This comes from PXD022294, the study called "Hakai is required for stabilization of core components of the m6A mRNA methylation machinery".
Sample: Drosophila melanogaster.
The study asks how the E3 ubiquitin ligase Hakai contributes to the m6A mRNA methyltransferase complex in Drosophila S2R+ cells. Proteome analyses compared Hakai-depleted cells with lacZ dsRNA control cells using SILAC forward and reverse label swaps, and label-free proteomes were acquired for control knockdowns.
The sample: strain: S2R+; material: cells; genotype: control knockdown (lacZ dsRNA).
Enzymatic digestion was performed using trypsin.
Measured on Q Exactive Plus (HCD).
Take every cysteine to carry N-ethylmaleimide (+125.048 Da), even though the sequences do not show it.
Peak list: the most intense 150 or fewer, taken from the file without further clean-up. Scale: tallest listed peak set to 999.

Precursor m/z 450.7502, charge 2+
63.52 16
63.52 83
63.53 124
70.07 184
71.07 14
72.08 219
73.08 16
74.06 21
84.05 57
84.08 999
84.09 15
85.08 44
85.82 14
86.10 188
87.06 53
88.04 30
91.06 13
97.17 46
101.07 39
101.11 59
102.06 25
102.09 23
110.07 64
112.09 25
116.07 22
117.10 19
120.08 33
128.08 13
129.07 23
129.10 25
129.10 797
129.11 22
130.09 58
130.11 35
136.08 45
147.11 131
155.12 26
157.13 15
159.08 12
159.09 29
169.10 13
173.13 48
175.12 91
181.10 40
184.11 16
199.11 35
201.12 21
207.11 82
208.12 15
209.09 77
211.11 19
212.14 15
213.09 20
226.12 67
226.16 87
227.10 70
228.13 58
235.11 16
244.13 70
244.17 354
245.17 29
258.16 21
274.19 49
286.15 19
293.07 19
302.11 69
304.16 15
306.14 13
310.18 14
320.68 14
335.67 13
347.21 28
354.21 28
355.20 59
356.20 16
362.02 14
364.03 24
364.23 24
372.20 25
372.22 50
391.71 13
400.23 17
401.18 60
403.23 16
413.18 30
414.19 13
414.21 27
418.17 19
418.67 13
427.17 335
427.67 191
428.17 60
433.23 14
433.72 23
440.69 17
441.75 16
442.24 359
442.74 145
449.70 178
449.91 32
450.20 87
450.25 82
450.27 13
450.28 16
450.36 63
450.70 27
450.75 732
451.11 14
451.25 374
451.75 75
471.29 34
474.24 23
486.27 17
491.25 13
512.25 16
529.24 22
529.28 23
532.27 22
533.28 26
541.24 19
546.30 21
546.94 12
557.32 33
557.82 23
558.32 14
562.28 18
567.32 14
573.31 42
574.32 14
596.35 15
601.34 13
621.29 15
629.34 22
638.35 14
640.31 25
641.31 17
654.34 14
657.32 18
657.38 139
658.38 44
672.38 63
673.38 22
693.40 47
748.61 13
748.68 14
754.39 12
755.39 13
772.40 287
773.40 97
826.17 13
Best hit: KDWVQPK (0.99)
Modified residues: none | Monoisotopic mass: 899.4865 Da | Matched intensity: 62% | Cleavages seen: 6 of 6 | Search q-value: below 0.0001 | Source protein: Intermembrane lipid transfer protein Vps13 (Vps13, A1Z713) | Position in protein: 1511-1517 | Species: Drosophila melanogaster | Precursor neutral mass: 899.486 Da
Marked peaks:
* 70.07 = imm(P)
* 71.07 = imm(P) 13C
* 72.08 = imm(V)
* 73.08 = imm(V) 13C
* 84.05 = imm(Q-NH3)
* 84.08 = imm(K-NH3)
* 85.08 = imm(K-NH3) 13C
* 88.04 = imm(D)
* 101.07 = imm(Q)
* 101.11 = a1
* 129.10 = y1-H2O
* 130.09 = y1-NH3
* 130.11 = y1-H2O 13C
* 147.11 = y1
* 159.09 = imm(W)
* 226.12 = b2-H2O
* 226.16 = y2-H2O
* 227.10 = b2-NH3
* 244.13 = b2
* 244.17 = y2
* 245.17 = y2 13C
* 320.68 = y5-NH3^2
* 354.21 = y3-H2O
* 355.20 = y3-NH3
* 356.20 = y3-NH3 13C
* 372.22 = y3
* 401.18 = DWV internal
* 413.18 = b3-NH3
* 414.19 = b3-NH3 13C
* 414.21 = WVQ internal
* 442.24 = parent-NH3^2
* 442.74 = parent-NH3^2 13C
* 450.75 = parent^2
* 451.25 = parent^2 13C
* 451.75 = parent^2 13C2
* 471.29 = y4
* 512.25 = b4-NH3
* 529.24 = DWVQ internal
* 529.28 = b4
* 640.31 = b5-NH3
* 641.31 = b5-NH3 13C
* 657.38 = y5
* 658.38 = y5 13C
* 754.39 = b6
* 772.40 = y6
* 773.40 = y6 13C